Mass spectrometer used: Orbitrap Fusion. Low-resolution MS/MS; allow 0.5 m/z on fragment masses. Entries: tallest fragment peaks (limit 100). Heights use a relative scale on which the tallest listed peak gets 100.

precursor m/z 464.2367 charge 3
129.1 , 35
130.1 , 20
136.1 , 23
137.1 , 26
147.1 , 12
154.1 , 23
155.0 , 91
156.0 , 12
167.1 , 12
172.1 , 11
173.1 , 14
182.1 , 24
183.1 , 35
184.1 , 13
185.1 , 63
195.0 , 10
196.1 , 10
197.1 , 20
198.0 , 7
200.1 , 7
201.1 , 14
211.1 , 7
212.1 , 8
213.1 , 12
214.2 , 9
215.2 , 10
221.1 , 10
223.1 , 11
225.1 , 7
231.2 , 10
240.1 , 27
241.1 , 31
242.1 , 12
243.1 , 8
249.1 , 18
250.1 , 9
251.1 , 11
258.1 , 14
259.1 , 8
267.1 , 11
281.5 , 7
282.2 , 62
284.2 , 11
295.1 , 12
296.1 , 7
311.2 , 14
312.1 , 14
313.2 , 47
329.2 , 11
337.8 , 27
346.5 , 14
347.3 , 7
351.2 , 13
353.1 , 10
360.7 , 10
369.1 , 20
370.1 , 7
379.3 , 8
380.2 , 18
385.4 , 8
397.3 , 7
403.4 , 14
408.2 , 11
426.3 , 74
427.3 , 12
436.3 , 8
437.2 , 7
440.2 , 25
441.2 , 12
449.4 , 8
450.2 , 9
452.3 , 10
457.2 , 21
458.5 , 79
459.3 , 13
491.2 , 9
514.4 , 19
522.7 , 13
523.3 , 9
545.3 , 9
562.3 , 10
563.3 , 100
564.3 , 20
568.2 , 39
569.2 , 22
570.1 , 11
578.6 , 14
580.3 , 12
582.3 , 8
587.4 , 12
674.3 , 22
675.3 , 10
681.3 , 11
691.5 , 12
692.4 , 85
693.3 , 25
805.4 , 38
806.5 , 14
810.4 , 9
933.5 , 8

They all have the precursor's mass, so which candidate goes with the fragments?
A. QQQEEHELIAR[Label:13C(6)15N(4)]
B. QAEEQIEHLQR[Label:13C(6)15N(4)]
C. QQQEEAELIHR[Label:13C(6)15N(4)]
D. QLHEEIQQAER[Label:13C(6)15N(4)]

B

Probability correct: 99%
Ions assigned: 167.1 y1-H2O, 172.1 a2, 182.1 b2-H2O, 183.1 b2-NH3, 185.1 y1, 200.1 b2, 282.2 y4++, 295.1 y2-H2O, 311.2 b3-H2O, 313.2 y2, 329.2 b3, 403.4 y6++, 408.2 y3-H2O, 426.3 y3, 427.3 y3 13C, 440.2 b4-H2O, 458.5 p-H2O+++, 545.3 y4-H2O, 563.3 y4, 564.3 y4 13C, 568.2 b5-H2O, 692.4 y5, 693.3 y5 13C, 805.4 y6, 806.5 y6 13C, 810.4 b7-H2O, 933.5 y7